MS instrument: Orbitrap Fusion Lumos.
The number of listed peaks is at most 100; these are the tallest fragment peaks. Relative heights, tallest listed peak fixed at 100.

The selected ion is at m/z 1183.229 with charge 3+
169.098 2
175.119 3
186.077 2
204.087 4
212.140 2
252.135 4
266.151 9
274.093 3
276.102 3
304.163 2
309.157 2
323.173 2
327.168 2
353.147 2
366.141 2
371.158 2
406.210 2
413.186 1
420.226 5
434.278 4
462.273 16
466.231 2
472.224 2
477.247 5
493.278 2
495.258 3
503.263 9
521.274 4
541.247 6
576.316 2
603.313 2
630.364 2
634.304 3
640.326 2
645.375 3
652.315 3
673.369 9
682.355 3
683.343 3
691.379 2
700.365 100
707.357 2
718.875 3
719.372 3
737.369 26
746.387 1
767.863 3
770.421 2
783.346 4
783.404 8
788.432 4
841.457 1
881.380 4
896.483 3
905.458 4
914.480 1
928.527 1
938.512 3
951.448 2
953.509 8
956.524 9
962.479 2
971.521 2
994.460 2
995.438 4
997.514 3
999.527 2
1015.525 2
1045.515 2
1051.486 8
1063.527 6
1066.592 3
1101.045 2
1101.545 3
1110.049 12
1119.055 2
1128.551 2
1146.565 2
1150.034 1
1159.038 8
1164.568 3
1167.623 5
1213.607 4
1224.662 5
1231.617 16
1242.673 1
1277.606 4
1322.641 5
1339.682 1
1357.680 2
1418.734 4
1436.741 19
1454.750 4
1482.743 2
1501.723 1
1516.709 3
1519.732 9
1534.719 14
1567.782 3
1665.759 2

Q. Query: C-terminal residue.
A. Arginine, written R.

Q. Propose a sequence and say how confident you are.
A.
* GAM(ox)PPAPVPAGTPAPPGPATMMPDGTLGLT(ph)PPTTER: near certain, 99%

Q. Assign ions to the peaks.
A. internal-PA 169.098, y1 175.119, internal-PPG 252.135, internal-PPA 266.151, b3 276.102, y2 304.163, b4-CH4SO 309.157, internal-APPG 323.173, internal-PAGT 327.168, internal-PDGT 371.158, b5-CH4SO 406.210, internal-AM(ox)PP 413.186, internal-PAPPG 420.226, internal-PPAPV 462.273, b6-CH4SO 477.247, internal-PAGTPA 495.258, internal-PPGPAT 521.274, b6 541.247, y5 603.313, b8-CH4SO 673.369, y6-H2O 682.355, y6-NH3 683.343, y6 700.365, y14-H3PO4++ 718.875, y14-H3PO4++ isotope 719.372, b8 737.369, y14++ 767.863, b9-CH4SO 770.421, y7-H3PO4 783.404, b10-CH4SO 841.457, y7 881.380, y8-H3PO4 896.483, b10 905.458, y9-H3PO4 953.509, b11 962.479, y8 994.460, b12-CH4SO 999.527, b12-H2O 1045.515, y9 1051.486, b12 1063.527, y10-H3PO4 1066.592, y22-H3PO4++ 1110.049, y10-H2O 1146.565, y22-H2O++ 1150.034, y22++ 1159.038, y10 1164.568, b14-CH4SO 1167.623, b14-H2O 1213.607, y12-H3PO4 1224.662, b14 1231.617, y12 1322.641, y13-H3PO4 1339.682, b17-CH4SO 1418.734, y14-H3PO4 1436.741, a17 1454.750, b17 1482.743, y14-H2O 1516.709, y14 1534.719, y15-H3PO4 1567.782, y15 1665.759

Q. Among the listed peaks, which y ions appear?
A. y1, y2, y5, y6, y7, y8, y9, y10, y12, y14, y15 and y22.

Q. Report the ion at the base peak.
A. The peak at m/z 700.365 belongs to y6, i.e. the last 6 residues (PPTTER), charge 1+.